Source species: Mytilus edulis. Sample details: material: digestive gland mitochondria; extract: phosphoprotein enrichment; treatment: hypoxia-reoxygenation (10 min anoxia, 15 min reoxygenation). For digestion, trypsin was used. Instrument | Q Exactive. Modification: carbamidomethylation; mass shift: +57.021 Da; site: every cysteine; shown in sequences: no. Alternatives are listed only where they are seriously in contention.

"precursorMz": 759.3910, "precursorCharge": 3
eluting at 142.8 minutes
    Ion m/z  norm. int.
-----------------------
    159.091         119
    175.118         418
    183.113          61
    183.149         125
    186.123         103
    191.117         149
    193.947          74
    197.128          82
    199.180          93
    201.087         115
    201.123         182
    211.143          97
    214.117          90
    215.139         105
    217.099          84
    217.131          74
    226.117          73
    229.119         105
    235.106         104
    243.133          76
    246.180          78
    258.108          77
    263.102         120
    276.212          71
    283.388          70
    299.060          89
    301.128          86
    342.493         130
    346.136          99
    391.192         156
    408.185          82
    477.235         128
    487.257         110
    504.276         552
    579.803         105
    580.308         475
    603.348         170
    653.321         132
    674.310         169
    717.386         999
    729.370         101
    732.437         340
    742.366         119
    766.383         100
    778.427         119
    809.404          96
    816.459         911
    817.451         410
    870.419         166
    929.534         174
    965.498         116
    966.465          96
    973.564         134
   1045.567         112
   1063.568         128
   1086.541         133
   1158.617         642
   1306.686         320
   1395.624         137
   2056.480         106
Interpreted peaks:
y1	175.118
y3	391.192
y4	504.276
y5	603.348
y6	717.386
y7	816.459
y8	929.534
y10	1158.617
y10(2+)	579.803
b7	742.366
b8	870.419
b12(2+)	674.310
y4-NH3	487.257
b9-H2O(2+)	477.235
internal IS-H2O	183.113
internal VN-CO	186.123
internal AE	201.087
internal IS	201.123
internal VN	214.117
internal DL	229.119
Putative peptide: AAEDKINQTFNDLVNVISER
Confidence: 99%
Other contenders: n/a
Modifications: none
Formula: C97H158N28O35
Precursor mass error: +3.0 ppm
Intensity explained: 51%
Protein: TRIM2_3 (MEDL_20039, A0A8S3RH14)
Protein positions: 258-277
Precursor neutral mass: 2275.151 Da
Order not fixed by the main ion series: A1-N7, T9-F10, N11-D12, S18-E19